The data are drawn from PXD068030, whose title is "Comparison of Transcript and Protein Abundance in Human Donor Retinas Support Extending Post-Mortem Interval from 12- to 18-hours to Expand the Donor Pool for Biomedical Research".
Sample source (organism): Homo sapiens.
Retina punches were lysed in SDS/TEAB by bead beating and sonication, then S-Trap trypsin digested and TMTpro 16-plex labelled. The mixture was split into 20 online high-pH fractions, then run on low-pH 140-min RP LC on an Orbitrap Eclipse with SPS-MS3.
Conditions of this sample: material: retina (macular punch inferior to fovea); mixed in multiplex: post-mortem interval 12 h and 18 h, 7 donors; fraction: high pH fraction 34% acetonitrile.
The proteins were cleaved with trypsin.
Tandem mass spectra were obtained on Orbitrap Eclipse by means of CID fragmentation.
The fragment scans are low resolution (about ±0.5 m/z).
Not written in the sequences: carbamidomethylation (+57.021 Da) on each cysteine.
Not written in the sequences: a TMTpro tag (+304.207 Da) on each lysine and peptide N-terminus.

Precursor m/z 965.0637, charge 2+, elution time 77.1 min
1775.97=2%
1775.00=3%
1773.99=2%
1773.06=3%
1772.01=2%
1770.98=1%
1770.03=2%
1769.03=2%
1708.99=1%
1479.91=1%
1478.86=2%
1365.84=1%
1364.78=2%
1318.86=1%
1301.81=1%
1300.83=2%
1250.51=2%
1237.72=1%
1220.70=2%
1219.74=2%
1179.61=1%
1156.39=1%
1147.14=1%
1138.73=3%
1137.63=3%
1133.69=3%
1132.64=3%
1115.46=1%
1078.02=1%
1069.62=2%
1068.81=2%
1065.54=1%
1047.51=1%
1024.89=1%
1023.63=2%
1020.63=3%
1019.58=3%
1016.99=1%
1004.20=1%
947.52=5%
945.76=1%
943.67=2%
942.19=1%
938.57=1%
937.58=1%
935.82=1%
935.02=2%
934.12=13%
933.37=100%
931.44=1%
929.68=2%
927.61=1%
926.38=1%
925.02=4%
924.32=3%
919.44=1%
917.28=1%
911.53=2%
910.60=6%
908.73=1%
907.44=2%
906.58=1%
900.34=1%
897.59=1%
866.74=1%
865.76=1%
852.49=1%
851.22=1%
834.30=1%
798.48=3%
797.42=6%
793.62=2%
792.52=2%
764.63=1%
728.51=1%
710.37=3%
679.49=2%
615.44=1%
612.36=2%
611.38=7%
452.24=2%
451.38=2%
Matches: {"M(+15.99)ININILSVCK": 0.99}
Modifications: oxidation on M1
Precursor mass error: +2.3 ppm
Bonds covered: 7 of 10
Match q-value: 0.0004
Protein match: Very-long-chain 3-oxoacyl-CoA reductase (HSD17B12, Q53GQ0)
Protein positions: 157-167
Neutral mass: 1928.113 Da
Order not fixed by the main ion series: M1-I2, N3-I4, N5-I6
Ion assignments:
y1 451.38
y2 611.38
y2+i 612.36
y3 710.37
b4 792.52
b4+i 793.62
y4 797.42
y4+i 798.48
y5 910.60
y5+i 911.53
b6 1019.58
b7 1132.64
b7+i 1133.69
y7 1137.63
y7+i 1138.73
b8 1219.74
b8+i 1220.70
b9-H2O 1300.83
y9 1364.78
y9+i 1365.84
b10 1478.86
b10+i 1479.91